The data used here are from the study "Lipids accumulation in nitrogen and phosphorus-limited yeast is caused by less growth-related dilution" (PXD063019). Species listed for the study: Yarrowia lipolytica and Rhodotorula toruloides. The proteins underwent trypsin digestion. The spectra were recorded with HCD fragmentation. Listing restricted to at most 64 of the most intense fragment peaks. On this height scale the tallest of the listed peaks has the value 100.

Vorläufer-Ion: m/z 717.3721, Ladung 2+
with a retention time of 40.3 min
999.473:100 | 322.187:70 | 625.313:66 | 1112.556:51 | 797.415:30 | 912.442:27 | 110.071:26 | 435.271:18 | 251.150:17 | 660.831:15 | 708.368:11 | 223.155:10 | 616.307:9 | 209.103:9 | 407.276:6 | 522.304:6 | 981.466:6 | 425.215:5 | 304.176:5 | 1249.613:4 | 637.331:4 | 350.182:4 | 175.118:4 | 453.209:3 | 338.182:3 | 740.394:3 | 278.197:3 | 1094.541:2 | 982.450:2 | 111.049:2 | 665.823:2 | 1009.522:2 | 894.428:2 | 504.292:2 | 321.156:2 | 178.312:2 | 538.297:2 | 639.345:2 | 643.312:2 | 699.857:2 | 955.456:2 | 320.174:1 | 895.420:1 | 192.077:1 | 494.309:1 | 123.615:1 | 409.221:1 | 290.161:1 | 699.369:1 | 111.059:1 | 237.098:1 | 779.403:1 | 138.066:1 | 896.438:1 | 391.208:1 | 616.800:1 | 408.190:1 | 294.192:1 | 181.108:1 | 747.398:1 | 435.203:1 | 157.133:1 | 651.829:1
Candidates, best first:
1) IAHLSDGTTISYR	99%
Molecular formula: C62H100N18O21
Calculated mass: 1432.7310 Da
Explained intensity: 94%
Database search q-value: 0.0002
Precursor neutral mass: 1432.730 Da
Fragment ions: y9 999.47, b3 322.19, y11++ 625.31, y10 1112.56, y7 797.42, y8 912.44, imm H 110.07, b4 435.27, internal-HL 251.15, y12++ 660.83, parent-H2O++ 708.37, internal-HL-CO 223.16, y11-H2O++ 616.31, internal-AH 209.10, a4 407.28, b5 522.30, y9-H2O 981.47, y3 425.22, b3-H2O 304.18, y11 1249.61, b6 637.33, y1 175.12, internal-HLSD 453.21, y2 338.18, y6 740.39, y10-H2O 1094.54, y9-NH3 982.45, b10 1009.52, y8-H2O 894.43, b5-H2O 504.29, y2-NH3 321.16, y4 538.30, y5 639.35, y2-H2O 320.17, y8-NH3 895.42, a5 494.31, internal-AHLS 409.22, y7-H2O 779.40, y11-NH3++ 616.80, y3-NH3 408.19, a3 294.19, internal-AH-CO 181.11, a2 157.13, y12-H2O++ 651.83